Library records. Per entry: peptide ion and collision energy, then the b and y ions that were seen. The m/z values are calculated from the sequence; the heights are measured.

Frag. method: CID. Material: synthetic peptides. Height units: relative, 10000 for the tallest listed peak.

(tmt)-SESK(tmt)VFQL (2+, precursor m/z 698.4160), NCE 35
(317.2022,300) b1+;
(432.2812,500) y5++;
(446.2448,2900) b2+;
(495.3052,2100) b5++;
(533.2769,200) b3+;
(568.8394,3201) b6++;
(632.8687,10000) b7++;
(863.5552,300) y5+;
(890.5347,400) b4+;
(950.5872,1200) y6+;
(989.6031,500) b5+;
(1079.6299,400) y7+;
(1136.6716,400) b6+

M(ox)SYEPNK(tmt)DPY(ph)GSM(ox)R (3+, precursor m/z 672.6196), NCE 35
(235.0747,300) b2+;
(398.1380,600) b3+;
(403.6488,1700) y6++;
(466.2079,300) y4+;
(527.1806,1200) b4+;
(548.2708,300) b7++;
(605.7842,1700) b8++;
(624.2334,300) b5+;
(639.7912,500) y8++;
(654.3106,10000) b9++;
(696.8127,400) y9++;
(745.3391,8101) y10++;
(775.8254,200) b10++;
(806.2903,2400) y6+;
(809.8604,500) y11++;
(891.3920,1200) y12++;
(921.3172,500) y7+;
(934.9080,300) y13++;
(1210.5612,400) b8+

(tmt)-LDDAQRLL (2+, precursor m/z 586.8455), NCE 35
(245.1860,400) y2+;
(343.2543,1300) b1+;
(358.2085,100) y6++;
(401.2871,500) y3+;
(415.7220,200) y7++;
(458.2812,4399) b2+;
(464.7561,6699) b6++;
(521.2982,10000) b7++;
(529.3456,3899) y4+;
(600.3828,8999) y5+;
(644.3453,1400) b4+;
(715.4097,3701) y6+;
(772.4039,1200) b5+;
(830.4366,1200) y7+;
(928.5049,300) b6+;
(1041.5890,200) b7+

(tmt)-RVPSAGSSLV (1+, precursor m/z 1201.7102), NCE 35
(386.2713,4800) b1+;
(485.3397,3401) b2+;
(533.2930,300) y6+;
(582.3925,1300) b3+;
(669.4245,1100) b4+;
(717.3777,5898) y8+;
(740.4617,1600) b5+;
(797.4831,1600) b6+;
(816.4462,2300) y9+;
(884.5151,1300) b7+;
(971.5472,3701) b8+;
(1084.6312,10000) b9+

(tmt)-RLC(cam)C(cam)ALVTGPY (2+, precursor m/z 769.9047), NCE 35
(279.1339,6802) y2+;
(336.1554,2700) y3+;
(386.2713,700) b1+;
(437.2031,1600) y4+;
(445.7305,1200) b5++;
(499.3554,700) b2+;
(502.2726,4500) b6++;
(536.2715,1100) y5+;
(551.8068,6802) b7++;
(602.3306,5601) b8++;
(630.8414,3701) b9++;
(649.3555,800) y6+;
(659.3860,1400) b3+;
(679.3677,2800) b10++;
(720.3926,2300) y7+;
(819.4167,1000) b4+;
(880.4233,900) y8+;
(890.4538,1600) b5+;
(1003.5378,5801) b6+;
(1040.4540,1600) y9+;
(1102.6063,10000) b7+;
(1153.5381,200) y10+;
(1203.6539,4700) b8+;
(1260.6754,4800) b9+;
(1357.7281,100) b10+

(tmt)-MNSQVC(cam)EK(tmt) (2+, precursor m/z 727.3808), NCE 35
(361.2107,4600) b1+;
(376.2757,7202) y1+;
(446.7416,1100) y5++;
(475.2536,2600) b2+;
(490.2576,600) y6++;
(505.3183,2400) y2+;
(547.2791,800) y7++;
(562.2856,1801) b3+;
(665.3490,10000) y3+;
(690.3442,6299) b4+;
(764.4174,5400) y4+;
(789.4127,4800) b5+;
(892.4760,2200) y5+;
(949.4433,2400) b6+;
(979.5080,2600) y6+;
(1078.4858,6299) b7+;
(1093.5509,6001) y7+

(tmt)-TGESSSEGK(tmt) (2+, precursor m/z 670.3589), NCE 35
(331.2179,1700) b1+;
(376.2757,1400) y1+;
(388.2393,1200) b2+;
(433.2972,10000) y2+;
(517.2819,7700) b3+;
(562.3398,1899) y3+;
(604.3140,2500) b4+;
(649.3718,3301) y4+;
(691.3460,1300) b5+;
(736.4039,2400) y5+;
(778.3781,1400) b6+;
(823.4359,8398) y6+;
(907.4206,7998) b7+;
(952.4785,900) y7+;
(964.4421,1200) b8+;
(1009.4999,5000) y8+